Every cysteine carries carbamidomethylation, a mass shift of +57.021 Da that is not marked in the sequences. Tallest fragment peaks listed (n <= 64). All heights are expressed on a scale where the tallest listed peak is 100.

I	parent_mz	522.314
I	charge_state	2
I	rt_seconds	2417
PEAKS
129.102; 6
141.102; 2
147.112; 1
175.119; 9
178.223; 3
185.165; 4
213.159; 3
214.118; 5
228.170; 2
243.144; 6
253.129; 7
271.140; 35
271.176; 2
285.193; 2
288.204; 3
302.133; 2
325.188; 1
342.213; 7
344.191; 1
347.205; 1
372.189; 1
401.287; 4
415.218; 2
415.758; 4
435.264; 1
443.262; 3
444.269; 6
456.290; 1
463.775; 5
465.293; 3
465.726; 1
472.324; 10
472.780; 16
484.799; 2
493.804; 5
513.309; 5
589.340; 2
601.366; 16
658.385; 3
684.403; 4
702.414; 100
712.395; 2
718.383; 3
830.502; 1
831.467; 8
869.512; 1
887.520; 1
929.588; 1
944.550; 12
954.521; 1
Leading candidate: VK(gg)TEALIR (prob. 99%)
Mods: a diglycine remnant of ubiquitin on K2; Source protein: PI-PLC X domain-containing protein 1 (PLCXD1, Q9NUJ7); Location: 226-233
Fragment annotation:
702.414  y6
601.366  y5
472.780  y7 2+
944.550  y7
472.324  y4
175.119  y1
342.213  b2
463.775  y7-H2O 2+
513.309  p-H2O 2+
684.403  y6-H2O
401.287  y3
288.204  y2
443.262  b3
302.133  internal TEA
271.176  y2-NH3
415.218  internal TEAL
325.188  b2-NH3
869.512  b7
344.191  internal K(gg)T

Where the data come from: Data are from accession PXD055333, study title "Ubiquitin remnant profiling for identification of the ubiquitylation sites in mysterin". The sample derives from Homo sapiens. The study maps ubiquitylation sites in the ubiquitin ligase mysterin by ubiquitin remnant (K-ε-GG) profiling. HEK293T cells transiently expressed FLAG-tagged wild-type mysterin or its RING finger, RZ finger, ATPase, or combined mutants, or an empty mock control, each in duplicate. Sample conditions: strain: HEK293T; material: cells; genotype: mysterin RING finger and ATPase mutant (H4014N/K2426A/K2775A) overexpression; extract: K-ε-GG ubiquitin remnant peptide enrichment. Enzyme used for proteolysis: trypsin. Acquired on Orbitrap Fusion Lumos with HCD.